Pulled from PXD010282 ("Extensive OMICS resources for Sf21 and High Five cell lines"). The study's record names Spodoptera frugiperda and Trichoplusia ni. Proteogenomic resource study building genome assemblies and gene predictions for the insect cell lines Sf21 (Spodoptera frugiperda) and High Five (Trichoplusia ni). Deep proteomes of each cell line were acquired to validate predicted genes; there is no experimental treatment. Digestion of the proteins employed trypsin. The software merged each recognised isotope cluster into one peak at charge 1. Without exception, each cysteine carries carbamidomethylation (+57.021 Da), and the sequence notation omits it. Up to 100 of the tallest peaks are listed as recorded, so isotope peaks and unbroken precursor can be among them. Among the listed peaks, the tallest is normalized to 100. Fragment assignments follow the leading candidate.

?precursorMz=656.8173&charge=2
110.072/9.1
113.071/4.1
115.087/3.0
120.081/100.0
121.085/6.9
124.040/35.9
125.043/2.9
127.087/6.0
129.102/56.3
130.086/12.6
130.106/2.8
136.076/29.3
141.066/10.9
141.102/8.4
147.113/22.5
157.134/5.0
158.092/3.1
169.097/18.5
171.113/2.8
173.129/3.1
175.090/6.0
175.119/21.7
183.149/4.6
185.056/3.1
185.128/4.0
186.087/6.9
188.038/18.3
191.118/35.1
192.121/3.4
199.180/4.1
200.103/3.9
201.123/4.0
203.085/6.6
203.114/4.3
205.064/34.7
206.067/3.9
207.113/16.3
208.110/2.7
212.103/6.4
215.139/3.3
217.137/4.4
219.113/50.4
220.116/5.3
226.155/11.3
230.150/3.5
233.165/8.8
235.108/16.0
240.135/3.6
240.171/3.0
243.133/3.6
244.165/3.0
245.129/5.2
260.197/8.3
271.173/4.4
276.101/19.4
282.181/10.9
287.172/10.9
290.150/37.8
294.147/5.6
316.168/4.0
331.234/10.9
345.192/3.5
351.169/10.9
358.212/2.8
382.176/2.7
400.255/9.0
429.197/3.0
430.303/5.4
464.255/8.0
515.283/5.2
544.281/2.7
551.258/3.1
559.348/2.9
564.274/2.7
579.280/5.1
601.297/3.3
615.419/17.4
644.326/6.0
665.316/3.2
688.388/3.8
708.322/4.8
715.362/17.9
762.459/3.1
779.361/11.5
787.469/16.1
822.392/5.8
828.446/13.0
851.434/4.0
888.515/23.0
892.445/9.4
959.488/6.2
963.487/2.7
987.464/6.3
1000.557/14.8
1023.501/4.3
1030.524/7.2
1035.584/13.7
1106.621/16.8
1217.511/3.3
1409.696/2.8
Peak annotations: {"120.081": "F immonium", "121.085": "F immonium isotope", "129.102": "y1-18", "130.086": "y1-17", "130.106": "y1-18 isotope", "147.113": "y1", "191.118": "a2", "192.121": "a2 isotope", "219.113": "b2", "220.116": "b2 isotope", "230.150": "y2-64", "287.172": "y3-64", "290.150": "b3", "294.147": "y2", "316.168": "int AML", "351.169": "y3", "400.255": "y4-64", "429.197": "int LAED", "464.255": "y4", "515.283": "y5-64", "579.280": "y5", "644.326": "y6-64", "708.322": "y6", "715.362": "y7-64", "779.361": "y7", "828.446": "y8-64", "892.445": "y8", "959.488": "y9-64", "1030.524": "y10-64"}
Interpretation: FAAMLAEDLGM(+15.99)K 99%
Modified residues: oxidation on M11 | Elemental formula: C57H93N13O18S2 | Precursor error: -0.2 ppm | Precursor neutral mass: 1311.620 Da